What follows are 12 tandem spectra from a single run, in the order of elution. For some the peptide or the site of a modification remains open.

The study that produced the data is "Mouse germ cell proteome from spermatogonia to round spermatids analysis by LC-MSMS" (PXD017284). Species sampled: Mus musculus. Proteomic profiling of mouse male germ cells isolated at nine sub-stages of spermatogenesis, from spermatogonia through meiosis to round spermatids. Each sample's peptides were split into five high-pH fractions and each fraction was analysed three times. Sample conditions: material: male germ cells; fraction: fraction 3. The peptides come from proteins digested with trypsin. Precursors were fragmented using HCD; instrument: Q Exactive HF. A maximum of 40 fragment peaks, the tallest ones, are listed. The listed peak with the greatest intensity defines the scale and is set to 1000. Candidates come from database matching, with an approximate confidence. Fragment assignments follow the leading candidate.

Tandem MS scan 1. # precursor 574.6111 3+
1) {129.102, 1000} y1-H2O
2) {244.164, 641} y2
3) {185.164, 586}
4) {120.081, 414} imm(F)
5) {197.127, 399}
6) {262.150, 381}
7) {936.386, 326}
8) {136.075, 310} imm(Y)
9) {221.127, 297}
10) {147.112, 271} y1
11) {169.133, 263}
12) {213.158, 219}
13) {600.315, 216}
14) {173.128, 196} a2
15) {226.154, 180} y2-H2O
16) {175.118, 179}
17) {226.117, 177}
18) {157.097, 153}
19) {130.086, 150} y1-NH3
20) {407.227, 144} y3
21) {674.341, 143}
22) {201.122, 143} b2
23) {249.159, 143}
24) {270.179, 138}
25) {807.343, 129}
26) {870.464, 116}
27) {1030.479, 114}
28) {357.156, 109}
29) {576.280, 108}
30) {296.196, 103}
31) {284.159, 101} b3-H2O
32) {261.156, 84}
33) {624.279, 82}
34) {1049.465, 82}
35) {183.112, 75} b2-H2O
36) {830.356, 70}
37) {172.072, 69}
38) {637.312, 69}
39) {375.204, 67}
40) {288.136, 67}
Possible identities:
1. LSTFGNAGNSHLDYPK with an M+1 precursor (prob. 0.90)
Modifications: none
Order not fixed by the main ion series: L1-S2, T3-D13

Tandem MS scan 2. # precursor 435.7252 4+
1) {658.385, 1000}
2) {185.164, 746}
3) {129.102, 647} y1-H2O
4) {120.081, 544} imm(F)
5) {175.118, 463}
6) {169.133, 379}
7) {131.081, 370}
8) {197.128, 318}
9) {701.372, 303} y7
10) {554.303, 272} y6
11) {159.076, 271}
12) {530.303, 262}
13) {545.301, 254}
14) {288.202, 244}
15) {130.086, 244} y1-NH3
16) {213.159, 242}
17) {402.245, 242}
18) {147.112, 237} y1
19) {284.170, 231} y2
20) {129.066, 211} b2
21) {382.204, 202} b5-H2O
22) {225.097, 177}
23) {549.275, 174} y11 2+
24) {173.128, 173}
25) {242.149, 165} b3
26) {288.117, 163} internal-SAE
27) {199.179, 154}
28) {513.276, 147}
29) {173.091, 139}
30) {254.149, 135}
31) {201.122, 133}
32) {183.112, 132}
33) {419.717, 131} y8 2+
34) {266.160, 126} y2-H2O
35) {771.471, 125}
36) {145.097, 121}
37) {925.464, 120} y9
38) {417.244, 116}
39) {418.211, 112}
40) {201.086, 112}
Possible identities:
1. GALSAELTASHFGGGVHK with an M+1 precursor (prob. 0.99)
Modifications: none
Order not fixed by the main ion series: G1-A2, S4-L7, T8-A9, G13-V16

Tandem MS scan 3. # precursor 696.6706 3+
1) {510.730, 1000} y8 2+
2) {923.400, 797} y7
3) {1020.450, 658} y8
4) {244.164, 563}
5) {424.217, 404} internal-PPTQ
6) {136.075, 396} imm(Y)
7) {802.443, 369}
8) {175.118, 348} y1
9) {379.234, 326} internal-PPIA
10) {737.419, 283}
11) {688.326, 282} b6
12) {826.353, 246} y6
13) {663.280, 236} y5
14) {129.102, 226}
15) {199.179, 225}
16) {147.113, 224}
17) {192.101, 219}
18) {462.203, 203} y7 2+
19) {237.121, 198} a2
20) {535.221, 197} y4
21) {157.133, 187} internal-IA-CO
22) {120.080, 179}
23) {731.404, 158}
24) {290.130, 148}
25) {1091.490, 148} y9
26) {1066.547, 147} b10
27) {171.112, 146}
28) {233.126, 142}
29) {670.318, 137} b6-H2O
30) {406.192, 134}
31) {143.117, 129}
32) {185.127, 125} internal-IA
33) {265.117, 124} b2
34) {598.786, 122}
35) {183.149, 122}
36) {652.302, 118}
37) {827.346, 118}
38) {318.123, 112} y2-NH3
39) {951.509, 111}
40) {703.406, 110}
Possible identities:
1. YTPPTQPPIAPPYQEAC(+57.02)R with an M+2 precursor (prob. 0.99)
Modifications: carbamidomethylation on C17
Order not fixed by the main ion series: Y1-T2, P3-Q6, P7-I9, E15-C17

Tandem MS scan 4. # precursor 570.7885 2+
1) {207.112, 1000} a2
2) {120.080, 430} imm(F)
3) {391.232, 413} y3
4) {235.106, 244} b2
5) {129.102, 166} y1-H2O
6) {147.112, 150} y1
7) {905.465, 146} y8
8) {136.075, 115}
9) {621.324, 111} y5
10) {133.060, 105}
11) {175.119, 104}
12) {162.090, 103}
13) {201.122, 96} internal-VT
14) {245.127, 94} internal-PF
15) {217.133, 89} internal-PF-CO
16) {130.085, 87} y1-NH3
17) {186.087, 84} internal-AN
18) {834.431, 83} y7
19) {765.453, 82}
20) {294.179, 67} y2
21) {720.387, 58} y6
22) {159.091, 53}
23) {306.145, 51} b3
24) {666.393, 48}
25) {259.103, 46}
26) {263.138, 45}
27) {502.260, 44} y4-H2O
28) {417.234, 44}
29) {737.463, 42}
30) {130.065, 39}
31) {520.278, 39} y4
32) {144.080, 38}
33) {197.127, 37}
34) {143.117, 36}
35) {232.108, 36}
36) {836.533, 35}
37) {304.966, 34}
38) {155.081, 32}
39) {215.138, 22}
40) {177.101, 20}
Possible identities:
1. SFANVTEPFK with an M+1 precursor (prob. 0.99)
Modifications: none
Order not fixed by the main ion series: S1-F2

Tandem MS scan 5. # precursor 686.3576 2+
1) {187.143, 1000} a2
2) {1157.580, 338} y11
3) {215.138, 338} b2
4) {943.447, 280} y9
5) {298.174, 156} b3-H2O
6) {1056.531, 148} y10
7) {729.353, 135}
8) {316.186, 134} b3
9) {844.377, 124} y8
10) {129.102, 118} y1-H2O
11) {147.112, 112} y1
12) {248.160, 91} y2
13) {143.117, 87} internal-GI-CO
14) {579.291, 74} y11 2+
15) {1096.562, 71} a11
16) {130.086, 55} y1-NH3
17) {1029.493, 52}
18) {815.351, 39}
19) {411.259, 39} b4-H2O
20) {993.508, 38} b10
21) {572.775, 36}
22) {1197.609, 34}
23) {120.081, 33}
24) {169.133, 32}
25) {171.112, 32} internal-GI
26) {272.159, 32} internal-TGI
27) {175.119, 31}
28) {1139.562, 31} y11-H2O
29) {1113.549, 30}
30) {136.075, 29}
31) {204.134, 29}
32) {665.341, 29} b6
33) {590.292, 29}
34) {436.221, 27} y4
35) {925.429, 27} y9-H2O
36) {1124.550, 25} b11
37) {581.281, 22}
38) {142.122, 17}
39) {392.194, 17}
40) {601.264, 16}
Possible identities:
1. TLTIVDTGIGMTK with a sodium ion in place of a proton (+21.982 Da) (unlocalised) (prob. 0.45)
2. TLTLVDTGIGMTK with a sodium ion in place of a proton (+21.982 Da); the site is not settled (prob. 0.45)
The sequence fits with Ile and with Leu.

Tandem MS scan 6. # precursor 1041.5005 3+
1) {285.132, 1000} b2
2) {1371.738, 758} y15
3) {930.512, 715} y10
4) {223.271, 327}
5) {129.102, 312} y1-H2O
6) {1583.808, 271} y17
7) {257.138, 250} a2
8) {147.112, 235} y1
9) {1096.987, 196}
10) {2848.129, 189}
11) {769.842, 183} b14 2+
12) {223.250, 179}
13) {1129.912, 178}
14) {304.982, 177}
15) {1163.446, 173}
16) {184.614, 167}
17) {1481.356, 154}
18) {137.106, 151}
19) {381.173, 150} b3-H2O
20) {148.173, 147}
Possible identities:
1. HFNC(+57.02)AEVSNISAHAPDPASSVPSAVASGLTK with an M+1 precursor (prob. 0.60)
2. something unlisted (prob. 0.40)

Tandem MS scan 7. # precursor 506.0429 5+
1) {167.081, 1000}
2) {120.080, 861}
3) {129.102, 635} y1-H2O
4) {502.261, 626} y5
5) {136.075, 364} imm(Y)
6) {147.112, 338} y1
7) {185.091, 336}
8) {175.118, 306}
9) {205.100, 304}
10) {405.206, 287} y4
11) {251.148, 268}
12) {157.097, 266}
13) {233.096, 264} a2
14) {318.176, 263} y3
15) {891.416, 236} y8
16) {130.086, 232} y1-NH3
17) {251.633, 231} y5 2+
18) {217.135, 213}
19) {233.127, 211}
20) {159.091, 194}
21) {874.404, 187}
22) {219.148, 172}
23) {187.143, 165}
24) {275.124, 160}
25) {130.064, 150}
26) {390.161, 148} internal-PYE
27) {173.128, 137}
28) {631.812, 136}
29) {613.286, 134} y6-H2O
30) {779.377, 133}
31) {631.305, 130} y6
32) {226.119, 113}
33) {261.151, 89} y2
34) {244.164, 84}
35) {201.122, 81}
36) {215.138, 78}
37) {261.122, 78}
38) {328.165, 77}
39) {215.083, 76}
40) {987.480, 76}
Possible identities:
1. EMITMLHYDLLHHPYEPSGNK with an M+1 precursor (prob. 0.90)
Modifications: none
Order not fixed by the main ion series: E1-H13, P14-Y15

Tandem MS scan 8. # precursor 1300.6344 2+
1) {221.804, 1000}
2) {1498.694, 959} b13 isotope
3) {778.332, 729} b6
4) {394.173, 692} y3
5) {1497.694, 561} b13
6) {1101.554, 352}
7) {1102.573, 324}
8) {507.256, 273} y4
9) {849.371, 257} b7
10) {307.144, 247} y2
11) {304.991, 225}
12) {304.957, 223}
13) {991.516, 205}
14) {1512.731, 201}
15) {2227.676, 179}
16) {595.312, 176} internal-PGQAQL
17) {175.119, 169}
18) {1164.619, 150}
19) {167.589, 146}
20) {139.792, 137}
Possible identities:
1. EVDRYDAPGIAFYPGQAQLLSC(+57.02)K with an M+2 precursor (prob. 0.90)
Modifications: carbamidomethylation on C22
Order not fixed by the main ion series: E1-D6, P8-Y13, P14-L19, C22-K23

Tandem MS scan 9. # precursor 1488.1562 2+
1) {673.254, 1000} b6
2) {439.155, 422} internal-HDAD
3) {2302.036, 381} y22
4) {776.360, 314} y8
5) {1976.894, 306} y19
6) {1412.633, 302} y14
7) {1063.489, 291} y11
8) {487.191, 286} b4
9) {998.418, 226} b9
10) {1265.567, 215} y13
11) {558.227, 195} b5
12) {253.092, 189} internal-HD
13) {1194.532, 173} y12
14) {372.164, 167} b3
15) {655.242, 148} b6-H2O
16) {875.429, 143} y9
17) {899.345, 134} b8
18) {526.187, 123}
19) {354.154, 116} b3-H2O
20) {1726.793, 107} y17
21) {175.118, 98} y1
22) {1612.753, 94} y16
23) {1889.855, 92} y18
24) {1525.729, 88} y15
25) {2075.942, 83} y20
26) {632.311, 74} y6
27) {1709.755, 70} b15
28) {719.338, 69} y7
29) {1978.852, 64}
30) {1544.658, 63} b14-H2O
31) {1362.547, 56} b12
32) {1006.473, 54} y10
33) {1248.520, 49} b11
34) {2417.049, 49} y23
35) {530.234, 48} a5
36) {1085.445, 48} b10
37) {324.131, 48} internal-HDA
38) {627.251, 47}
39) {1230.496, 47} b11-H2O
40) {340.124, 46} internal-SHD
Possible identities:
1. FSHDADPEVSYNSIFAMGMVGSGTNNAR with an M+1 precursor (prob. 0.99)
Modifications: none
Order not fixed by the main ion series: F1-H3, P7-E8, G23-A27

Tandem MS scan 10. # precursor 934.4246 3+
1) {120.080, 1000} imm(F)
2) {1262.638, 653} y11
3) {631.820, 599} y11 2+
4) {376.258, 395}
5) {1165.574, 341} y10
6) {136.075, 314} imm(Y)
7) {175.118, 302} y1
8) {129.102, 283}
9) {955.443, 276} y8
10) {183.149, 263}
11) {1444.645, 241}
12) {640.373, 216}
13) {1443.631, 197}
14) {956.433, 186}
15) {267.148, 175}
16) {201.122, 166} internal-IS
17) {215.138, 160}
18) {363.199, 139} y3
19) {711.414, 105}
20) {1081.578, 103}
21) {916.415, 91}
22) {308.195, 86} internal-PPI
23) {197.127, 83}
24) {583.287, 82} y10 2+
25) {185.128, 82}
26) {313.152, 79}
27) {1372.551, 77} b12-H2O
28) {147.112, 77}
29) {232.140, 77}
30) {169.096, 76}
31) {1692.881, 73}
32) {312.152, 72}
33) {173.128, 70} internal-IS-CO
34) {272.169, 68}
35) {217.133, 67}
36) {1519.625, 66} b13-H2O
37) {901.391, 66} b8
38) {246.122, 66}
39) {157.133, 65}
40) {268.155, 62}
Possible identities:
1. DSNQFHATC(+57.02)LDTFPPISYLNDTSR with an M+2 precursor (prob. 0.90)
Modifications: carbamidomethylation on C9
Order not fixed by the main ion series: D1-T8, C9-F13, P15-I16, S17-D21, T22-S23

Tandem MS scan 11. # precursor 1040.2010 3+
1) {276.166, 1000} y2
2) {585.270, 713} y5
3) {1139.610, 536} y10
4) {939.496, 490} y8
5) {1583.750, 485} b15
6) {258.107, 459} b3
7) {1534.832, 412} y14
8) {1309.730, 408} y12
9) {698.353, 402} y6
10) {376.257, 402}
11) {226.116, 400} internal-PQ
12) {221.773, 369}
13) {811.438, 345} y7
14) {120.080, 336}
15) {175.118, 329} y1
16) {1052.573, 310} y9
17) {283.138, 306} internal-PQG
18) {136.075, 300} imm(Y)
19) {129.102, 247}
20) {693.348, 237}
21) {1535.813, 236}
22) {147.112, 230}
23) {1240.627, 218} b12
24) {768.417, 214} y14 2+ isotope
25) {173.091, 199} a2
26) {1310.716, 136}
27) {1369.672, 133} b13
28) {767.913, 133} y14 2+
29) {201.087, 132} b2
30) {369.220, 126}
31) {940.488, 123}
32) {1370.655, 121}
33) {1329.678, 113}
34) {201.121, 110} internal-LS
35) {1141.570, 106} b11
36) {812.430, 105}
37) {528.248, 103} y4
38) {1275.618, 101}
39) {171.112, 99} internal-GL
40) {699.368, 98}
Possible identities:
1. AEGLGNYSVHLVEVDPQGLSLQLLGHDTR with an M+1 precursor (prob. 0.99)
Modifications: none
Order not fixed by the main ion series: A1-E2, L4-L11, V14-D15, P16-Q17, G18-L19, H26-D27

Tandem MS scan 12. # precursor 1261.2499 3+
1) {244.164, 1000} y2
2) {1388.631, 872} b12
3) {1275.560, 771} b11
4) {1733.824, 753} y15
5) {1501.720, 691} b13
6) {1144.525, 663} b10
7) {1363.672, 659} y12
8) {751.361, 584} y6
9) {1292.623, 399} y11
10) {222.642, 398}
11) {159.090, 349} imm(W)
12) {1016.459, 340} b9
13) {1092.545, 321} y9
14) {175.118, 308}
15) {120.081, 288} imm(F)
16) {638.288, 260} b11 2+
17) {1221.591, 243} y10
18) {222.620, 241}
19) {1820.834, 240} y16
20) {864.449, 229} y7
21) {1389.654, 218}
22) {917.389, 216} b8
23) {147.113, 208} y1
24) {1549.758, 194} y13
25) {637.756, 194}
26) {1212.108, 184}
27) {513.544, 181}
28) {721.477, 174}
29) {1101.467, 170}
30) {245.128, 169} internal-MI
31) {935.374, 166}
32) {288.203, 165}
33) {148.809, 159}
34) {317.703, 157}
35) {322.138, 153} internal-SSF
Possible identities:
1. LSSFSHEEVQMILC(+57.02)GNQSPSWAAEDIINYTEPK with an M+1 precursor (prob. 0.98)
Modifications: carbamidomethylation on C14
Order not fixed by the main ion series: L1-E8, C14-Q17, P19-S20, D25-I26, N28-E31